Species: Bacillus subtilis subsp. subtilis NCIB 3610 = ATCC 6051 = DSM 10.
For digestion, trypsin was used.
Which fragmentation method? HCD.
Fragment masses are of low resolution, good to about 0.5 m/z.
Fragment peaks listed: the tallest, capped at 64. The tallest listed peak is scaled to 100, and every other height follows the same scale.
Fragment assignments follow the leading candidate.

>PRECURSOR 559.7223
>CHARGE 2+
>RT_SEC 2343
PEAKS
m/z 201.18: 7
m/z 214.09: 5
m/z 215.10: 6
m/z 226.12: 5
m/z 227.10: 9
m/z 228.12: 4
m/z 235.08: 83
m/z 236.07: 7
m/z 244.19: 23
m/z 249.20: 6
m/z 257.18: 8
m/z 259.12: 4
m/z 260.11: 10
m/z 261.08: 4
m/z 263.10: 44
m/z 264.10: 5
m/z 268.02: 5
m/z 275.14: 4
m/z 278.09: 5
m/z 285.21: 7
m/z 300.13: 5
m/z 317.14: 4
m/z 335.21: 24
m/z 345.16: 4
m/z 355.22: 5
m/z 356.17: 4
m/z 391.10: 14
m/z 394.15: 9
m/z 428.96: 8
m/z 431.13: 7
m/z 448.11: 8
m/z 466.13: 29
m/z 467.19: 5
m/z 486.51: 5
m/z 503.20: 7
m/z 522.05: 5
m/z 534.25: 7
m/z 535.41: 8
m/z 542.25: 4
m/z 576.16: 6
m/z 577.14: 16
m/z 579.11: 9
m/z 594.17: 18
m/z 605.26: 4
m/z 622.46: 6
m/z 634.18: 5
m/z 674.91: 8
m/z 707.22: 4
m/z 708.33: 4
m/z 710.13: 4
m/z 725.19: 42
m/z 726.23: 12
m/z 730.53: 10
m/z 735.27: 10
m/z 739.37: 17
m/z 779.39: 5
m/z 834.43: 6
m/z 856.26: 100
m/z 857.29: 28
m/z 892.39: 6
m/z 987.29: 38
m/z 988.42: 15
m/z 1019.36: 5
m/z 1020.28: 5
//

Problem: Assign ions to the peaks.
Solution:
278.09 y2 +MK
335.21 y3 +G
466.13 y4 +M
594.17 y5 +Q
725.19 y6 +M
856.26 y7 +M
987.29 y8 +M
263.10 b2 +MM
394.15 b3 +M
260.11 y2-18
317.14 y3-18
448.11 y4-18
576.16 y5-18
577.14 y5-17
707.22 y6-18
235.08 a2
467.19 y4 isotope
726.23 y6 isotope
857.29 y7 isotope
988.42 y8 isotope

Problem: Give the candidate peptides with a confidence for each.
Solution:
1) MMMMQMGMK, 99%

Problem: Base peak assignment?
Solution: m/z 856.26: y7, the last 7 residues (MMQMGMK), charge 1+.

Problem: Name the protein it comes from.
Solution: UPF0154 protein YneF (yneF, P45708), residues 46 to 54.

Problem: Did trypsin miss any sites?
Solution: Missed cleavages: none.

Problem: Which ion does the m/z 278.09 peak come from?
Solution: The m/z 278.09 peak is y2, meaning the last 2 residues (MK), charge 1+.